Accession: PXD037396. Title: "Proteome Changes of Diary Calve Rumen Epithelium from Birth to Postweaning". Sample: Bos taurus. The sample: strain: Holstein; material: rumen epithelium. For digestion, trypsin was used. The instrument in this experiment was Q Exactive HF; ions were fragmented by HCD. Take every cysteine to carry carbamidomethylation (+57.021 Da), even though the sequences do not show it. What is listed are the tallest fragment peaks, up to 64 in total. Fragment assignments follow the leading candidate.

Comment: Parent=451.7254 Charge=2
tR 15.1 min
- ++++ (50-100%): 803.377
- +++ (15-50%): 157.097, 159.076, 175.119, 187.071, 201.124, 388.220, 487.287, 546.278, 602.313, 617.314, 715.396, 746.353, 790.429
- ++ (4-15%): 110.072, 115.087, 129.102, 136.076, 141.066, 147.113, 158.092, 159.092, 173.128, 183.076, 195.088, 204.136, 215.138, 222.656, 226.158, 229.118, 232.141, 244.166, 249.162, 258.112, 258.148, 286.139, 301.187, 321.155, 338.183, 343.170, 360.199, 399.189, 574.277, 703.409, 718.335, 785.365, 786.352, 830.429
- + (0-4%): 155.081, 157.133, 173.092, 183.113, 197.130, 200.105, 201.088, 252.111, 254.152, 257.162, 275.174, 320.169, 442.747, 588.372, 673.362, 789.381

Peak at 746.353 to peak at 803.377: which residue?
For a gap of 57.024, the match is glycine (G), with residue mass 57.021.

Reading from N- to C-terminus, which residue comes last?
R (arginine).

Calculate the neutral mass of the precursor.
Applying (m/z − 1.00728) × 2 yields 901.436 Da.

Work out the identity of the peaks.
y7 803.38
y5 617.31
y1 175.12
y4 546.28
b2 157.10
internal GE 187.07
y6 746.35
internal GE-CO 159.08
y3 360.20
y2 232.14
a2 129.10
b3 286.14
Imm-W 159.09
y1-NH3 158.09
y3-NH3 343.17
a3 258.15
internal EA-H2O 183.08
y7-H2O 785.37
y7-NH3 786.35
internal EA 201.09
internal EA-CO 173.09

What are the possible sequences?
VGEAWQGR - very strong

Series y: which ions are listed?
y1, y2, y3, y4, y5, y6 and y7.